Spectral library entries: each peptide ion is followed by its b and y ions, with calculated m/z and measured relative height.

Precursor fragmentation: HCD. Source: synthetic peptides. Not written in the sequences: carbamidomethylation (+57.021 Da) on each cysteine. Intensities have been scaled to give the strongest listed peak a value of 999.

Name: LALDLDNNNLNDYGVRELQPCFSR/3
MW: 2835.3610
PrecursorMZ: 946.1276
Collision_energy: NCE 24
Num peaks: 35
175.1190 17 y1
185.1284 535 b2
298.2125 133 b3
333.6550 24 y5^2
413.2395 522 b4
526.3235 146 b5
596.7982 95 y9^2
641.3505 112 b6
646.3324 30 y10^2
666.3028 206 y5
674.8431 213 y11^2
755.3934 39 b7
756.3748 372 y12^2
794.3614 56 y6
813.8883 150 y13^2
869.4363 46 b8
870.9097 338 y14^2
907.4454 33 y7
927.4518 280 y15^2
965.4687 16 b17^2
983.4792 28 b9
984.4733 305 y16^2
1022.0107 11 b18^2
1036.4880 11 y8
1041.4948 287 y17^2
1086.0400 21 b19^2
1096.5634 28 b10
1098.5162 519 y18^2
1156.0297 999 y19^2
1212.5717 389 y20^2
1270.0852 601 y21^2
1325.6332 31 b12
1326.6272 218 y22^2
1362.1458 49 y23^2
1511.7423 22 y12

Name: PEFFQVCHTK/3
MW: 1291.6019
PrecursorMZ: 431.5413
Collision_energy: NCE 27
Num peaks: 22
147.1128 93 y1
193.1133 21 y3^2
227.1026 523 b2
248.1605 234 y2
273.1287 104 y4^2
322.6629 96 y5^2
374.1711 582 b3
385.2194 274 y3
386.6922 46 y6^2
460.2263 167 y7^2
521.2394 359 b4
523.2316 38 b8^2
533.7606 243 y8^2
545.2501 999 y4
573.7555 24 b9^2
598.2819 155 y9^2
644.3185 659 y5
649.2980 270 b5
748.3665 46 b6
772.3770 191 y6
908.3971 15 b7
919.4454 126 y7

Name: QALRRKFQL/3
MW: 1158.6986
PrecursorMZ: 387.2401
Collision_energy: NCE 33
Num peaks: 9
132.1019 999 y1
268.1656 262 y4^2
313.1983 464 b5^2
377.2458 214 b6^2
450.7800 880 b7^2
480.8087 225 y7^2
514.8093 585 b8^2
516.3273 706 y8^2
691.4250 107 y5

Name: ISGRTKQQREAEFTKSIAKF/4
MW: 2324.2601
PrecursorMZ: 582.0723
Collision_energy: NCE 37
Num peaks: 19
166.0863 999 y1
201.1234 212 b2
294.1812 252 y2
347.2183 106 y6^2
365.2183 197 y3
478.3024 67 y4
565.3344 244 y5
592.8284 84 b10^2
616.6623 350 b16^3
628.3469 87 b11^2
654.3569 74 b17^3
692.8682 885 b12^2
720.7343 215 b19^3
738.0659 83 y19^3
766.4024 359 b13^2
816.9263 381 b14^2
880.9738 292 b15^2
924.4897 143 b16^2
1016.5504 106 b18^2

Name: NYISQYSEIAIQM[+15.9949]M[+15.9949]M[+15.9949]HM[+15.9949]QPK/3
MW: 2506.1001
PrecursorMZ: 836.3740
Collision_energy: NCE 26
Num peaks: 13
244.1656 110 y2
278.1135 672 b2
391.1976 563 b3
478.2296 45 b4
519.2595 27 y4
705.3058 68 y11^2
761.8479 51 y12^2
869.8852 173 y14^2
951.4169 301 y15^2
1015.4462 186 y16^2
1058.9622 999 y17^2
1115.5042 629 y18^2
1225.4833 44 y9

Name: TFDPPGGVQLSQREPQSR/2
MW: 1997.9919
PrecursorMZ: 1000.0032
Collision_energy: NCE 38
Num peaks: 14
175.1190 38 y1
249.1234 8 b2
262.1510 11 y2
364.1503 16 b3
487.2623 125 y4
614.8233 3 y10^2
616.3049 19 y5
664.3575 3 y11^2
692.8682 8 y12^2
721.3790 27 y13^2
769.9053 80 y14^2
772.4060 3 y6
818.4317 999 y15^2
987.4966 3 y8

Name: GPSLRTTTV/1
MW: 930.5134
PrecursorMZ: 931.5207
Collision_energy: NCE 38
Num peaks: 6
155.0815 335 b2
242.1135 999 b3
355.1976 125 b4
511.2987 427 b5
612.3464 122 b6
814.4418 133 b8

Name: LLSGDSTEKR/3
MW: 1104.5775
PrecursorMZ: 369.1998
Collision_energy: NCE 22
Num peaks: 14
175.1190 24 y1
227.1754 69 b2
303.2139 53 y2
310.6718 46 y5^2
368.1852 30 y6^2
396.6960 108 y7^2
432.2565 16 y3
440.2120 999 y8^2
496.7540 243 y9^2
533.3042 27 y4
620.3362 41 y5
735.3632 27 y6
792.3846 36 y7
879.4166 12 y8

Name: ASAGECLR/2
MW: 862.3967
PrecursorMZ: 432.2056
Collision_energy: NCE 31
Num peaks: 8
159.0764 258 b2
175.1190 254 y1
288.2030 34 y2
448.2337 193 y3
577.2762 176 y4
634.2977 999 y5
705.3348 703 y6
792.3669 160 y7

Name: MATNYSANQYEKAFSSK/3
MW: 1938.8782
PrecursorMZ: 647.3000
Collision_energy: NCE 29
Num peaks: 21
147.1128 333 y1
203.0849 477 b2
234.1448 170 y2
304.1326 150 b3
321.1768 170 y3
418.1755 89 b4
468.2453 141 y4
539.2824 175 y5
601.2960 142 y10^2
636.8146 384 y11^2
667.3774 101 y6
680.3306 999 y12^2
761.8622 761 y13^2
796.4199 217 y7
818.8837 582 y14^2
869.4076 930 y15^2
904.9261 381 y16^2
959.4833 232 y8
1201.5848 86 y10
1272.6219 130 y11
1359.6539 123 y12

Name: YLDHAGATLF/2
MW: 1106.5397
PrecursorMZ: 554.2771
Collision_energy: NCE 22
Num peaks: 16
166.0863 999 y1
277.1547 71 b2
279.1703 190 y2
364.6718 16 b7^2
380.2180 30 y3
415.1956 95 b8^2
471.7376 196 b9^2
508.2766 51 y5
529.2405 22 b4
600.2776 40 b5
657.2991 24 b6
728.3362 143 b7
829.3839 681 b8
831.3995 66 y8
942.4680 791 b9
944.4836 17 y9

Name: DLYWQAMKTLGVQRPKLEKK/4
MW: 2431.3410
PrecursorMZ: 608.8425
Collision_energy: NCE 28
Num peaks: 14
147.1128 99 y1
229.1183 287 b2
275.2078 35 y2
392.1816 43 b3
508.9910 22 y13^3
576.3502 46 y15^3
591.8695 159 y10^2
619.0364 134 y16^3
681.0628 486 y17^3
698.9354 68 y12^2
735.4172 999 y18^3
864.0217 99 y15^2
928.0510 39 y16^2
1137.5398 29 b9

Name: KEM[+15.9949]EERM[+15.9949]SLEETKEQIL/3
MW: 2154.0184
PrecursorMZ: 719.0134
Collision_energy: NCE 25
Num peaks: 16
132.1019 319 y1
245.1860 500 y2
258.1448 102 b2
527.2206 124 b8^2
534.2228 162 b4
583.7626 314 b9^2
648.2839 792 b10^2
712.8052 371 b11^2
763.3291 999 b12^2
827.3766 737 b13^2
875.9300 175 y14^2
891.8979 517 b14^2
949.4477 375 y15^2
955.9271 646 b15^2
989.5150 154 y8
1013.9690 616 y16^2

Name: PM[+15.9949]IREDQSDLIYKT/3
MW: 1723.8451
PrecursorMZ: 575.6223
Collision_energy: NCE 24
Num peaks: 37
120.0655 93 y1
245.0954 99 b2
248.1605 274 y2
257.6440 11 b4^2
262.6576 5 y4^2
319.1996 9 y5^2
322.1653 13 b5^2
358.1795 21 b3
376.7131 5 y6^2
379.6787 255 b6^2
411.2238 152 y3
420.2291 7 y7^2
443.7080 137 b7^2
487.2240 80 b8^2
514.2806 12 b4
524.3079 74 y4
544.7375 788 b9^2
601.2795 999 b10^2
637.3920 68 y5
643.3232 4 b5
657.8215 394 b11^2
684.3437 15 y11^2
739.3532 131 b12^2
740.8857 102 y12^2
752.4189 30 y6
758.3502 18 b6
803.4007 27 b13^2
814.4034 76 y13^2
839.4509 33 y7
886.4088 17 b7
967.5095 28 y8
973.4407 7 b8
1082.5364 3 y9
1088.4677 39 b9
1201.5518 97 b10
1314.6359 64 b11
1477.6991 8 b12